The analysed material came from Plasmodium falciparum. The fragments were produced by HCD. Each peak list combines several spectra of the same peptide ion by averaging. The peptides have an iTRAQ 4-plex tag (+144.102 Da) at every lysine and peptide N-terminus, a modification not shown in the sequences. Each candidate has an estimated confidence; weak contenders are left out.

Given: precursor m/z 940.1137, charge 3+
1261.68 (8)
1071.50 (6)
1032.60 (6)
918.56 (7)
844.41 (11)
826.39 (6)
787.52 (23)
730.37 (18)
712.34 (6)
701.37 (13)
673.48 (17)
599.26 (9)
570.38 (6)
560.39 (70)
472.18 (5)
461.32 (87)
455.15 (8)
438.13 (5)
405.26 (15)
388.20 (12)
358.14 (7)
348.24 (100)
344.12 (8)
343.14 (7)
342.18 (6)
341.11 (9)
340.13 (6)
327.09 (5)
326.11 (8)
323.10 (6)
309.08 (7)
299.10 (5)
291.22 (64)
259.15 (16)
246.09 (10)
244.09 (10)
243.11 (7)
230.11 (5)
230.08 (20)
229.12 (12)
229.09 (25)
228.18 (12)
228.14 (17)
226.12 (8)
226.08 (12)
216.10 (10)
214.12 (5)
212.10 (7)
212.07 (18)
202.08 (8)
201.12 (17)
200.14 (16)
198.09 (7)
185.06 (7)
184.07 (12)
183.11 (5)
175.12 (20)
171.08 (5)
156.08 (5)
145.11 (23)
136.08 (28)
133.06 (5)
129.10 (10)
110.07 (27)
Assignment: NENNINNNEDNQNDNMNIVLGK (99%)
Modifications: only the fixed ones
Elemental formula: C107[13C]6H184N36[15N]2O44S
Intensity explained: 66%
Bonds covered: 12 of 21
Labelled peaks: 145.11 = cleaved tag, 200.14 = NI-CO internal, 202.08 = DN-CO internal, 216.10 = EN-CO internal, 226.08 = EN-H2O internal, 228.14 = NI internal, 229.09 = NN internal, 230.08 = DN internal, 243.11 = NQ internal, 244.09 = EN internal, 246.09 = NM internal, 259.15 = b1, 291.22 = y1, 340.13 = ENN-H2O internal, 342.18 = NNI internal, 343.14 = NNN internal, 344.12 = NDN internal, 348.24 = y2, 358.14 = ENN internal, 388.20 = b2, 461.32 = y3, 472.18 = NNNE internal, 560.39 = y4, 599.26 = b4-NH3, 673.48 = y5, 712.34 = b5-NH3, 787.52 = y6, 826.39 = b6-NH3, 918.56 = y7, 1032.60 = y8, 1071.50 = b8, 1261.68 = y10